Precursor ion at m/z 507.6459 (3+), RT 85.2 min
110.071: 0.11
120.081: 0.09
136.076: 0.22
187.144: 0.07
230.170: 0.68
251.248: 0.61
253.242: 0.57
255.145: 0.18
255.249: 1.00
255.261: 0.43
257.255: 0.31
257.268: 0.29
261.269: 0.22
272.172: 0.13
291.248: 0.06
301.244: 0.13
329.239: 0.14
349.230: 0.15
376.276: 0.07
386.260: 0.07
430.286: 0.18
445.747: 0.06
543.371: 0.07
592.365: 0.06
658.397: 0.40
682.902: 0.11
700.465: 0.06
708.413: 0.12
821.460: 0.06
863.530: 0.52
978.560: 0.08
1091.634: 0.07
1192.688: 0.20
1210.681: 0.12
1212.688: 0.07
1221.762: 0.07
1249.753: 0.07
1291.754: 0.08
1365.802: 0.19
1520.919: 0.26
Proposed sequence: (+229.16)-VTLDYAK(+229.16)PR
Assignment confidence: 99%
Mods: a TMT 6/10/11-plex tag on the N-terminus and a TMT 6/10/11-plex tag on K7
Chemical formula: C64[13C]8H119N15[15N]2O18
Mass error: +2.0 ppm
Explained intensity: 43%
Cleavages seen: 6 of 8
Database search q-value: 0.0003
Source protein: Nucleolin (A0A3Q2CX89)
Observed mass: 1519.916 Da
Residues whose order the peaks leave open: A6-K7, P8-R9
What each peak is: y2 at 272.172, y4 at 700.465, y5 at 863.530, y6 at 978.560, y7 at 1091.634, y8 at 1192.688, b1 at 329.239, b2 at 430.286, b3 at 543.371, b4 at 658.397, b5 at 821.460, b7 at 1249.753, y2-NH3 at 255.145, a1 at 301.244, a7 at 1221.762, precursor at 1520.919, int. YAK(+229.16) at 592.365, imm(Y) at 136.076, cleaved tag at 230.170

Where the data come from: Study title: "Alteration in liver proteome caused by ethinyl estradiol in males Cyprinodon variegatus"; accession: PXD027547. Material from Cyprinodon variegatus was analysed. The digesting enzyme was trypsin. Instrument | LTQ Orbitrap Elite.